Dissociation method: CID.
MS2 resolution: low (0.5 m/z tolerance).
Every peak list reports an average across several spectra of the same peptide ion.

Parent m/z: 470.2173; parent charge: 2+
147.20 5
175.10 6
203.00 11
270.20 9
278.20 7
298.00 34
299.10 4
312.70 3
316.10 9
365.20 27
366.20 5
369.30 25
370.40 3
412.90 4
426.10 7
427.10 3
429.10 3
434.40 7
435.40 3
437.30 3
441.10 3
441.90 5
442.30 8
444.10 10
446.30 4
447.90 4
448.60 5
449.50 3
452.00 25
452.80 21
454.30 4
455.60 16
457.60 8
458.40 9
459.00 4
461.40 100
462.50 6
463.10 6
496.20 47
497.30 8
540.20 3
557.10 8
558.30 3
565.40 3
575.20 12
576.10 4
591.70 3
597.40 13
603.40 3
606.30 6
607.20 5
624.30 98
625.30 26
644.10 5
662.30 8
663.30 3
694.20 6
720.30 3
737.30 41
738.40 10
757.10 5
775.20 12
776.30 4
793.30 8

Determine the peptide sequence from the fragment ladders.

The precursor appears at m/z 470.2173 with charge 2+; its neutral mass is 938.420 Da.

From the C-terminus, the y series, with water plus one proton (19.018) as its origin:
y1 147.20: +128.18 = K/Q
y2 278.20: +131.00 = M
y3 365.20: +87.00 = S
y4 496.20: +131.00 = M
y5 624.30: +128.10 = K/Q
y6 737.30: +113.00 = L/I
MH+ minus the last y ion: 202.13 = perhaps A + M, or C + V, or D + S, or T + T (order unknown)

b ions, from the N-terminus, starting at a proton (1.007):
b2 203.00: +201.99 = perhaps A + M, or C + V, or D + S, or T + T (order unknown)
b3 316.10: +113.10 = L/I
b4 444.10: +128.00 = K/Q
b5 575.20: +131.10 = M
b6 662.30: +87.10 = S
b7 793.30: +131.00 = M
Delta mass, final b ion to full peptide (MH+ minus water): 128.12 = K/Q

Putting the steps together: [gap 201.99]L(K/Q)MSM(K/Q). This is not a full sequence. L = Leu or Ile.

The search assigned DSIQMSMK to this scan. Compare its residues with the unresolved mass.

DS weighs 202.059, for the gap of 201.99.
Its calculated mass is 938.420 Da, and the precursor gives 938.420.

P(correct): 99%
Labelled peaks: 147.20: y1 | 175.10: a2 | 203.00: b2 | 278.20: y2 | 298.00: b3-18 | 316.10: b3 | 365.20: y3 | 366.20: y3 13C | 369.30: y6^2 | 426.10: b4-18 | 444.10: b4 | 461.40: parent-18^2 | 496.20: y4 | 497.30: y4 13C | 557.10: b5-18 | 575.20: b5 | 576.10: b5 13C | 606.30: y5-18 | 624.30: y5 | 625.30: y5 13C | 662.30: b6 | 663.30: b6 13C | 720.30: y6-17 | 737.30: y6 | 738.40: y6 13C | 775.20: b7-18 | 793.30: b7